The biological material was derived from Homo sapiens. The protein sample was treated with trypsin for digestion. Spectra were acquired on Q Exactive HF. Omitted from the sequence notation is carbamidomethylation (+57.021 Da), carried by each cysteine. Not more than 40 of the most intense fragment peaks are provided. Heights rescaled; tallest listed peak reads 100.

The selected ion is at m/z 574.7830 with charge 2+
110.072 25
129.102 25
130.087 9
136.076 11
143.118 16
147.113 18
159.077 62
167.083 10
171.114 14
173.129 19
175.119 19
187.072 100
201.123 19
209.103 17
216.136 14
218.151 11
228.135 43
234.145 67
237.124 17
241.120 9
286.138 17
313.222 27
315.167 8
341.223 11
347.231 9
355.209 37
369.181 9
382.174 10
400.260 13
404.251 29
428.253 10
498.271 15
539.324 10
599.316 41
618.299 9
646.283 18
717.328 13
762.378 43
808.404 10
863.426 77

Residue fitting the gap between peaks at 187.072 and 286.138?
Gap of 99.066 observed, consistent with residue mass 99.068 for valine (V).

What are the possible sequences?
DAVTYTE[+14.0157]HAK (prob. 90%)

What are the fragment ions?
H immonium	110.072
y1-H2O	129.102
y1-NH3	130.087
Y immonium	136.076
internal AV-CO	143.118
y1	147.113
a2	159.077
internal AV	171.114
b2	187.072
y2-NH3	201.123
internal HA	209.103
y2	218.151
b3	286.138
y3	355.209
b4-H2O	369.181
internal TE[+14.0157]H	382.174
y4	498.271
y5	599.316
y6	762.378
y7	863.426

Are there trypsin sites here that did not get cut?
No missed sites.

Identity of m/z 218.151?
m/z: 218.151 | Ion: y2 | Description: the last 2 residues (AK), charge 1+

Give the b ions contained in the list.
b2 and b3.

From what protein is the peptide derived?
Histone H4 (H4C1, P62805), residues 69 to 78.